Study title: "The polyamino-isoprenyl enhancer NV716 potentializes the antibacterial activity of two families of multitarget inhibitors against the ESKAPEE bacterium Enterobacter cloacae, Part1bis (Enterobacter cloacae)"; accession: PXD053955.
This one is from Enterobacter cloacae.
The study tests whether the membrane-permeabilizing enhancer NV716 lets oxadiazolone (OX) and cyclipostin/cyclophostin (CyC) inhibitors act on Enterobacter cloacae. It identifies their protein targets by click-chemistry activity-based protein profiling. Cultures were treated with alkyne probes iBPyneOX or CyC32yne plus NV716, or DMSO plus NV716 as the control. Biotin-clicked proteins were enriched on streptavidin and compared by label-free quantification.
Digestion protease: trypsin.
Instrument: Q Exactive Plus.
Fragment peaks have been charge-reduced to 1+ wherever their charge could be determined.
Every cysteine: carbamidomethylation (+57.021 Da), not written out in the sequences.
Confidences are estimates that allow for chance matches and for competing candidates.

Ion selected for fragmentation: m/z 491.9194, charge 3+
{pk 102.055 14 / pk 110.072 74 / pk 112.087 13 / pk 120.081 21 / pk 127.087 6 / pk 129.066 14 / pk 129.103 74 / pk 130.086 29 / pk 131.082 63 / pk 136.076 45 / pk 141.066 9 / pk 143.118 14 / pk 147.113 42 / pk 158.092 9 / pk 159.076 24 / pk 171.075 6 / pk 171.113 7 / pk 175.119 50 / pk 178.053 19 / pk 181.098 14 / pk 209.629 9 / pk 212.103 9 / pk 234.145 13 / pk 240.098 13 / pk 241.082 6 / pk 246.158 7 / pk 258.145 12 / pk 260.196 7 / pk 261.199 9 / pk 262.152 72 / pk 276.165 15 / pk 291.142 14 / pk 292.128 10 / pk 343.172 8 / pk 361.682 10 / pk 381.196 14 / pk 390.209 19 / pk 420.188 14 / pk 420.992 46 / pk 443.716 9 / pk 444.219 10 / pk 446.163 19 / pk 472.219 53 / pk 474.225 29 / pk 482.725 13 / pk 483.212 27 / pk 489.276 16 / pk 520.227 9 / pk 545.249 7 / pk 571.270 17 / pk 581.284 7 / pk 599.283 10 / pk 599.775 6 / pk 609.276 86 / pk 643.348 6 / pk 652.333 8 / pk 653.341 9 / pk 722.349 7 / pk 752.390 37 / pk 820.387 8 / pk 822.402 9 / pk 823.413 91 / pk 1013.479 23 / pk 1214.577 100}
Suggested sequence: RDAEHIYQQVSK, 99%
Modifications: none | Monoisotopic mass: 1472.7372 Da | Intensity explained: 39% | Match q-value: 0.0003 | Neutral mass: 1472.736 Da | Order taken from the database: R1-A3, Y7-Q8
What each peak is: immonium E (102.055), immonium H (110.072), immonium R-NH3 (112.087), y1-H2O (129.103), y1-NH3 (130.086), immonium Y (136.076), y1 (147.113), y2 (234.145), b3 (343.172), b6 2+ (361.682), int YQQ (420.188), a4 (444.219), b4 (472.219), b9 2+ (571.270), b5 (609.276), b6 (722.349), y6 (752.390), b8 (1013.479)